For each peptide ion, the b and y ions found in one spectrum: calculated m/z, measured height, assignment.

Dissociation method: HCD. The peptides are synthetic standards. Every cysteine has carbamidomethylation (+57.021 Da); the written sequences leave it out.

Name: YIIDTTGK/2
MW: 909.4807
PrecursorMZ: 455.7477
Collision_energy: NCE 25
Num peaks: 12
147.113 4 y1
204.134 30 y2
277.155 206 b2
305.182 19 y3
317.674 13 y6++
374.216 5 y7++
390.239 3 b3
406.230 72 y4
521.257 140 y5
634.341 999 y6
707.361 4 b6
747.425 118 y7

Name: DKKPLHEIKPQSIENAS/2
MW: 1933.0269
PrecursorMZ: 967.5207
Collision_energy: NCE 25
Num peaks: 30
244.129 285 b2
291.130 35 y3
372.224 401 b3
420.173 66 y4
469.277 20 b4
533.257 20 y5
582.361 139 b5
620.289 41 y6
657.880 15 b11++
676.844 22 y12++
701.396 86 b12++
719.420 217 b6
748.347 20 y7
757.938 280 b13++
781.912 240 y14++
822.459 472 b14++
845.400 655 y8
845.960 346 y15++
848.462 167 b7
879.481 360 b15++
910.007 611 y16++
914.999 999 b16++
961.547 309 b8
973.495 247 y9
1086.579 93 y10
1089.641 416 b9
1215.622 81 y11
1314.753 35 b11
1352.680 57 y12
1562.817 24 y14

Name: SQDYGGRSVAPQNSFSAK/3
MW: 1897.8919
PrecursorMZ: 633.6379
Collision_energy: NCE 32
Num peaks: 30
147.113 191 y1
216.098 617 b2
218.150 151 y2
270.145 13 y5++
305.182 201 y3
331.125 319 b3
426.186 23 b8++
439.722 381 y8++
452.250 99 y4
475.241 38 y9++
511.239 11 b10++
539.282 142 y5
559.765 11 b11++
623.794 8 b12++
646.341 17 y12++
653.325 182 y6
674.852 52 y13++
680.816 8 b13++
703.363 431 y14++
781.384 95 y7
784.894 477 y15++
842.408 999 y16++
851.364 36 b8
878.437 448 y8
906.437 19 y17++
949.474 106 y9
950.433 94 b9
1021.470 151 b10
1048.542 8 y10
1135.574 21 y11

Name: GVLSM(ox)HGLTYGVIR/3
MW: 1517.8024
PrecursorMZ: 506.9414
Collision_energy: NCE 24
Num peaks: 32
157.097 133 b2
175.119 14 y1
194.139 2 y3++
222.650 2 y4++
270.181 27 b3
288.203 17 y2
304.182 32 y5++
349.668 2 b7++
354.706 12 y6++
357.213 5 b4
387.271 16 y3
406.210 11 b8++
444.293 134 y4
456.734 13 b9++
508.288 68 y9++
538.266 3 b10++
581.805 57 y10++
607.356 95 y5
616.311 34 b12++
625.322 405 y11++
641.308 1 b6
672.853 108 b13++
681.864 999 y12++
698.329 8 b7
708.404 72 y6
731.398 1 y13++
811.413 17 b8
821.488 11 y7
878.509 35 y8
912.461 13 b9
1015.568 18 y9
1075.524 3 b10

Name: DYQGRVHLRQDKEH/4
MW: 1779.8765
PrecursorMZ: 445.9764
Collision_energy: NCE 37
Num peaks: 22
156.077 999 y1
279.098 28 b2
285.119 47 y2
310.643 6 b5++
354.853 18 y8+++
387.876 6 y9+++
406.704 14 y6++
413.214 43 y3
439.909 6 y10+++
458.916 213 y11+++
463.246 56 y7++
485.249 6 b8++
499.595 6 b12+++
501.603 313 y12+++
531.776 36 y8++
555.957 36 y13+++
563.299 5 b9++
581.310 23 y9++
620.279 6 b5
627.329 39 b10++
687.871 9 y11++
925.485 11 y7